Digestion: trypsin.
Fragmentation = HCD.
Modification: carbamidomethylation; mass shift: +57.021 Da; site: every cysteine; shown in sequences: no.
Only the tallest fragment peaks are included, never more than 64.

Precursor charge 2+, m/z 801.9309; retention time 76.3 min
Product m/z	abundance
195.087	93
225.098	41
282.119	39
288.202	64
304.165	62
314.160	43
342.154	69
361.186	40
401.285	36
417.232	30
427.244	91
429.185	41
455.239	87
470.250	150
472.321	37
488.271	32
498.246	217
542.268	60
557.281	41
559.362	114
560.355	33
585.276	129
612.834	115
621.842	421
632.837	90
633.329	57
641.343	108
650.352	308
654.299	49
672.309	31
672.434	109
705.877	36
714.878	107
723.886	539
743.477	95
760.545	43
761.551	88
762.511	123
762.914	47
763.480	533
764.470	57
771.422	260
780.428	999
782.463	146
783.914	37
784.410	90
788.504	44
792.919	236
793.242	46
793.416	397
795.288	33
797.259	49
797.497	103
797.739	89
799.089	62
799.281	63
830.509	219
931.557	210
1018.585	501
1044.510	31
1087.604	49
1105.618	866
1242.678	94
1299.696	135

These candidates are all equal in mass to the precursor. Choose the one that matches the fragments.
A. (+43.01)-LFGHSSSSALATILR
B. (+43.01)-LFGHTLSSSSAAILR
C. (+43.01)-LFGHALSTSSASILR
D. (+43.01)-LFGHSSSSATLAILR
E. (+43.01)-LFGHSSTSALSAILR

Answer: E, (+43.01)-LFGHSSTSALSAILR. How many b and y ions match? 16 for A, 13 for B, 14 for C, 17 for D and 21 for E.

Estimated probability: 99%
Peak assignments:
288.202: y2
401.285: y3
472.321: y4
672.434: y6
743.477: y7
830.509: y8
931.557: y9
1018.585: y10
1105.618: y11
1242.678: y12
621.842: y12++
1299.696: y13
650.352: y13++
723.886: y14++
304.165: b2
361.186: b3
498.246: b4
585.276: b5
672.309: b6
1044.510: b10
714.878: b14++
1087.604: y11-H2O
612.834: y12-H2O++
641.343: y13-H2O++
654.299: b6-H2O
705.877: b14-H2O++
470.250: a4
557.281: a5
792.919: precursor-H2O++
793.416: precursor-NH3++
195.087: int. GH
225.098: int. HS
282.119: int. GHS
342.154: int. FGH
429.185: int. FGHS